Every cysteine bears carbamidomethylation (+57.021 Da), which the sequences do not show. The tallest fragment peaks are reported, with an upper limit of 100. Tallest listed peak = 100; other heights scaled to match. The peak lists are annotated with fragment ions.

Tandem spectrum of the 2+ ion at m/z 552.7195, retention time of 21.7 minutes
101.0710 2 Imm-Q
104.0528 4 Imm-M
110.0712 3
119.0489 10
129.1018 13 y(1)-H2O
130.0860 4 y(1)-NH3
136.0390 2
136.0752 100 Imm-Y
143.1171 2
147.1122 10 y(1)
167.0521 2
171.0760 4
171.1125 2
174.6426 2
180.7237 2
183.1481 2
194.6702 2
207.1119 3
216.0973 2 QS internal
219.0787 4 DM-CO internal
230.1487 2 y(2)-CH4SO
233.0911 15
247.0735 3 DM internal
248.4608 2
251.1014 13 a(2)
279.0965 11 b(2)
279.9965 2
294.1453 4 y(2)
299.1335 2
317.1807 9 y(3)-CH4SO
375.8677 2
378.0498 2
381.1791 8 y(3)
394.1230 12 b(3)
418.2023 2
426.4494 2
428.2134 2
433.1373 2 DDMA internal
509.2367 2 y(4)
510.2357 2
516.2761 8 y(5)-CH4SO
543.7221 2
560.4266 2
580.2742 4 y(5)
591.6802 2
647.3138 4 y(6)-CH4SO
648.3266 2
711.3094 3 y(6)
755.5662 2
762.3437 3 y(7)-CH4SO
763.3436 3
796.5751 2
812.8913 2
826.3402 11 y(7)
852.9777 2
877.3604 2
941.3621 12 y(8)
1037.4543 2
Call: YDDMAQSM(+15.99)K, 0.99
Modified residues: oxidation on M8; Calculated mass: 1103.4263 Da; Error: -1.7 ppm; Share of listed intensity explained: 73%; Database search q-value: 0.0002; Order not shown by the fragments: none

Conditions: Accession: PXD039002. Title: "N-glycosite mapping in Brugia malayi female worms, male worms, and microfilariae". This sample is of Brugia malayi origin. Digestion of the proteins employed trypsin. MS2 spectra: HCD, acquired on Q Exactive.